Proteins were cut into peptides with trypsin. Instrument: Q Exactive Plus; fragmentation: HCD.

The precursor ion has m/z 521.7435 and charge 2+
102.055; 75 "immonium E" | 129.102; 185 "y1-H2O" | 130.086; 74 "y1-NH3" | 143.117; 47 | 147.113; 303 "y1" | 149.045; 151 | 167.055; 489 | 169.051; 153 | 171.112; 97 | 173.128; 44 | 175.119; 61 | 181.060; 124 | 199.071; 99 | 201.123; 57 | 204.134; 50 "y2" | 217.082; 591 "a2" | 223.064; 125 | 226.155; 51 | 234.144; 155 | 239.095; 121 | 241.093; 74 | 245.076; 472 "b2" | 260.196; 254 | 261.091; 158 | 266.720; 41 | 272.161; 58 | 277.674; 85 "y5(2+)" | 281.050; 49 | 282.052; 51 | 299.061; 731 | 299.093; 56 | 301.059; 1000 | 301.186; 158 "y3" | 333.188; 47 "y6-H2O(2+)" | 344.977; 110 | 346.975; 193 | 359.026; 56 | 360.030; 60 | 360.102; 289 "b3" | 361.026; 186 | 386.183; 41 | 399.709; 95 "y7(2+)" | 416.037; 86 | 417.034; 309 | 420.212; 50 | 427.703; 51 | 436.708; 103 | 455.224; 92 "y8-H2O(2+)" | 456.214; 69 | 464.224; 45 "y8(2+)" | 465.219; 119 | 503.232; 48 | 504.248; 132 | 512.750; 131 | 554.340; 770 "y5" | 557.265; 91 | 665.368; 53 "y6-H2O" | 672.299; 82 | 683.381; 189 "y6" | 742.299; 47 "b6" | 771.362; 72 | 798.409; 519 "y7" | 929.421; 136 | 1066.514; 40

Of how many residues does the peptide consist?
Number of residues: 9.

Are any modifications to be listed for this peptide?
No, there is none to report.

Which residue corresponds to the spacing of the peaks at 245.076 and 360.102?
Measured gap 115.026 versus residue mass 115.027: a match to aspartate (D).

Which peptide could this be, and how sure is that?
DEDEPRPGK (prob. 0.99)

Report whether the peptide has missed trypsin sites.
Count: 0.

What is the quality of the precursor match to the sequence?
Since the calculated m/z is 521.7436, the error works out to -0.2 ppm.